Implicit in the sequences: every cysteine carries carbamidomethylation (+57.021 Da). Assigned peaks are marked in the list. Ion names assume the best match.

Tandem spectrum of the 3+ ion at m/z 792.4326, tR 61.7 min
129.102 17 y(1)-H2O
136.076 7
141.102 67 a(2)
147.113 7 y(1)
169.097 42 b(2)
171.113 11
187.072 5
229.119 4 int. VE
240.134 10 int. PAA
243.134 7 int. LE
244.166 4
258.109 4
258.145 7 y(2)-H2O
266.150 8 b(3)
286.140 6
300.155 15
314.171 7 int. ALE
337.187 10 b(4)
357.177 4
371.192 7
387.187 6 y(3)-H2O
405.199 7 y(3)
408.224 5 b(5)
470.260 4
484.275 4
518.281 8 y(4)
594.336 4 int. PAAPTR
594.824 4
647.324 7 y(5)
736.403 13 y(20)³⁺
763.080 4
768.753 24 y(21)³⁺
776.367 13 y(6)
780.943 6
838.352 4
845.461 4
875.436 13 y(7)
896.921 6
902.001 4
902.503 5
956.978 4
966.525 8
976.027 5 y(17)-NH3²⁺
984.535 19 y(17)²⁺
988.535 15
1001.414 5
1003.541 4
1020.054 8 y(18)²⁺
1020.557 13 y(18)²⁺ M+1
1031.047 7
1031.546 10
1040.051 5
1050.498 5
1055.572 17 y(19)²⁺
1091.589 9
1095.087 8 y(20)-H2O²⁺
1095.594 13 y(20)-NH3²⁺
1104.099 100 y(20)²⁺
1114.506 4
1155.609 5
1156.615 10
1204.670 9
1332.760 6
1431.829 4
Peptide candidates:
1. APPAAPTRPSALELKVEELEEK - very strong, 99%
PTMs: none; Chemical formula: C105H175N27O35; Mass error: +0.7 ppm; Protein: Formin-like protein 1 (FMNL1, O95466); Location: 465-486; Neutral mass: 2374.276 Da
Apparently also in the isolation window: LGEVALLQGNHQIVEM[Oxidation]CYQR, 3+, precursor 792.06. Ions: 171.113 b(2), 300.155 b(3), 470.260 b(5), 1001.414 y(7), 1114.506 y(8)

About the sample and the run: Origin (species): Homo sapiens. The sample: clinical group: histologically normal; time: adult; material: natural killer cells; extract: SDS-PAGE gel protein fractionation; method: gel fractionation, LTQ Orbitrap Elite; fraction: 06. Protease for the digest: trypsin. Fragmentation type: HCD.